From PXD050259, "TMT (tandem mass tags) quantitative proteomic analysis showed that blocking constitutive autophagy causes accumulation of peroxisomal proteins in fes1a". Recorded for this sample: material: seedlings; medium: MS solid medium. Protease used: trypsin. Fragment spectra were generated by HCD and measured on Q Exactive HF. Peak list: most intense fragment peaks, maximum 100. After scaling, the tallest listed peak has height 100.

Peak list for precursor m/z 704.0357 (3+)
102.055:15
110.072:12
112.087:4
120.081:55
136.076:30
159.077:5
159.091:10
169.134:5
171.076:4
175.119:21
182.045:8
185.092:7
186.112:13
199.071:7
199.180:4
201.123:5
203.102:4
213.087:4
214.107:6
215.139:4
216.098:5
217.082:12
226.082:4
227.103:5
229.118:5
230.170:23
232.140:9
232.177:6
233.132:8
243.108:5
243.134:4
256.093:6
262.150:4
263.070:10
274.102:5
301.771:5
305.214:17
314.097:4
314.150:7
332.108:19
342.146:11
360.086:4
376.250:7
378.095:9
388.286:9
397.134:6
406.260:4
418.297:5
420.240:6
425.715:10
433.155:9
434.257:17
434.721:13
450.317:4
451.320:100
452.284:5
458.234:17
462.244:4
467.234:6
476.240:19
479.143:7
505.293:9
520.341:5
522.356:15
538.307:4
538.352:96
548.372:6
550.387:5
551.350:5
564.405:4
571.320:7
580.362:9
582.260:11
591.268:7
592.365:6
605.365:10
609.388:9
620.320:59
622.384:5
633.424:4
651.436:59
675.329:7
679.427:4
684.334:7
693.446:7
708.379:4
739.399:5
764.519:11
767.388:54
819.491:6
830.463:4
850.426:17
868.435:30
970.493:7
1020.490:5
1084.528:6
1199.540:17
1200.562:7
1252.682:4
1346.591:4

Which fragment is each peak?
102.06 imm. E, 120.08 imm. F, 185.09 int TT-H2O, 199.07 int TD-H2O, 201.12 int LS, 203.10 int TT, 217.08 int TD, 263.07 int DM(+15.99), 305.21 cleaved tag, 314.10 int TDD-H2O, 332.11 int TDD, 378.10 int DDM(+15.99), 406.26 a1+, 433.16 int TTDD, 434.26 b1+, 451.32 y1+, 479.14 int TDDM(+15.99), 505.29 b2+, 520.34 y2-H2O+, 538.35 y2+, 620.32 b3+, 633.42 y3-H2O+, 651.44 y3+, 739.40 a4+, 764.52 y4+, 767.39 b4+, 850.43 b5-H2O+, 868.44 b5+, 1199.54 b8+

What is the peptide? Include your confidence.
{"(+304.21)-EADFTTDDM(+15.99)ILSK(+304.21)": 0.99}

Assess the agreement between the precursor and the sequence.
By calculation the m/z is 704.0338, which means an error of +2.6 ppm.

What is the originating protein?
Chloroplast stem-loop binding protein of 41 kDa b, chloroplastic (CSP41B, Q9SA52), residues 361 to 373 (not unique: other genes encoding it, 1).